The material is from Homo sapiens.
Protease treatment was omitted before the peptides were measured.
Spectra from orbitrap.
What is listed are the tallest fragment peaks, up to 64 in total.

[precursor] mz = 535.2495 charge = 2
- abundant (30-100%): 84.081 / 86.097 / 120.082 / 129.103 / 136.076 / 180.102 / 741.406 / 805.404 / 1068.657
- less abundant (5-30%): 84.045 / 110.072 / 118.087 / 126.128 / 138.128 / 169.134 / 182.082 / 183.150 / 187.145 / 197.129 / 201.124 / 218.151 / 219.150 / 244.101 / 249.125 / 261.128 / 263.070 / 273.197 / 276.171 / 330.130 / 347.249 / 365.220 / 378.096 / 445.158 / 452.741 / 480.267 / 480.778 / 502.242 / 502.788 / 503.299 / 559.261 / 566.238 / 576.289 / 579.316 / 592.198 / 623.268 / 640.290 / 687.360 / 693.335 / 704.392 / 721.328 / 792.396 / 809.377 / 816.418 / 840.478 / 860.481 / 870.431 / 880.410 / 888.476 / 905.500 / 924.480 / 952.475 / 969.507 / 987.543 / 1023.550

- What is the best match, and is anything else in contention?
  LM[+15.9949]DDVDFKA
Confidence: near certain, 99%

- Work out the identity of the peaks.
  86.097 [Imm-L/I], 120.082 [Imm-F], 84.081 [Imm-K-NH3], 218.151 [y(2)], 365.220 [y(3)], 809.377 [y(7)], 197.129 [b(2)-CH4SO], 579.316 [y(5)], 261.128 [b(2)], 201.124 [y(2)-NH3]

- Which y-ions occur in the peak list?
  y2, y3, y5 and y7.

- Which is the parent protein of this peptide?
  Hypoxia up-regulated protein 1 (HYOU1, Q9Y4L1), residues 333 to 341.

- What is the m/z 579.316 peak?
  What appears at m/z 579.316 is y(5), namely the last 5 residues (VDFKA), charge 1+.